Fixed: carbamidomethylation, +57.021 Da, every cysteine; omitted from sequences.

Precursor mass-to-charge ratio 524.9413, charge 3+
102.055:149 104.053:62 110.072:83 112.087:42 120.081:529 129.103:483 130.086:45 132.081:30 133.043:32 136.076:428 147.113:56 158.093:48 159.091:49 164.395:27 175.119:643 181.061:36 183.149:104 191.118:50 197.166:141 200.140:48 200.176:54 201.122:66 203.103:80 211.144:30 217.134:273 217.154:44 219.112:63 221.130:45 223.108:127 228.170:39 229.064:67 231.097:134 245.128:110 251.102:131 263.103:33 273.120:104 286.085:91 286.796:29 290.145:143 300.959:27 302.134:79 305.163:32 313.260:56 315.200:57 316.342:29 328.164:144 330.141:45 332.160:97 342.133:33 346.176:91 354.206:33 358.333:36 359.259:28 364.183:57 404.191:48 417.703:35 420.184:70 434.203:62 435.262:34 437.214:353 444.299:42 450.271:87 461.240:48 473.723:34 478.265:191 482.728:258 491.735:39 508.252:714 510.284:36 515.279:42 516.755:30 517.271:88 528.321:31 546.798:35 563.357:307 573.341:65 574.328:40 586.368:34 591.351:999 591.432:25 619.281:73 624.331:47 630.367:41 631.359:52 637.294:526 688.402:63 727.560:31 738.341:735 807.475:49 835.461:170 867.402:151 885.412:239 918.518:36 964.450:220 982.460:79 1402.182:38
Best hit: KVSYLPFTEAFDR
Probability correct: 99%
Formula: C74H109N17O21
Calculated monoisotopic mass: 1571.7984 Da
Explained intensity: 77%
Protein: Selenoprotein N (SELENON, Q9NZV5)
Location: 427-439
Protein's organism: Homo sapiens
Observed mass: 1571.802 Da
Order not shown by the fragments: K1-V2
Peaks accounted for:
591.351 b5
738.341 y6
508.252 y4
175.119 y1
120.081 immonium F
637.294 y5
136.076 immonium Y
437.214 y3
563.357 a5
217.134 internal PF-CO
482.728 y8-H2O^2
885.412 y7
964.450 y8-H2O
478.265 b4
835.461 b7
867.402 y7-H2O
102.055 immonium E
328.164 internal PFT-H2O
290.145 y2
231.097 internal TE
251.102 internal SY
223.108 internal SY-CO
245.128 internal PF
273.120 y2-NH3
346.176 internal PFT
450.271 a4
203.103 internal TE-CO
982.460 y8
302.134 internal TEA
619.281 y5-H2O
420.184 y3-NH3
573.341 b5-H2O
219.112 y3^2
688.402 b6
434.203 y7-H2O^2
315.200 b3
364.183 internal SYL
200.176 a2
807.475 a7
158.093 y1-NH3
461.240 b4-NH3
112.087 immonium R-NH3
574.328 b5-NH3
491.735 y8^2
228.170 b2
918.518 b8-H2O
263.103 internal FD
211.144 b2-NH3

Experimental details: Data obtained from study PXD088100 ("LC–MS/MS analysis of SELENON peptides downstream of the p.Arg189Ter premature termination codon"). The sample material stems from Homo sapiens. The study tests whether the SELENON p.Arg189Ter nonsense variant undergoes translational readthrough by looking for peptides downstream of the premature stop codon. HEK293 cells expressing wild-type or R189* SELENON, grown with sodium selenite, were analysed as whole-cell lysates and as FLAG immunoprecipitates, one run each. Sample details: strain: HEK293; material: cultured cells; genotype: expressing wild-type SELENON (FLAG-tagged); treatment: sodium selenite; dose: 1 µM; extract: whole-cell lysate, gel-separated. Protease for the digest: trypsin. Spectra were acquired by HCD fragmentation; the instrument was Q Exactive.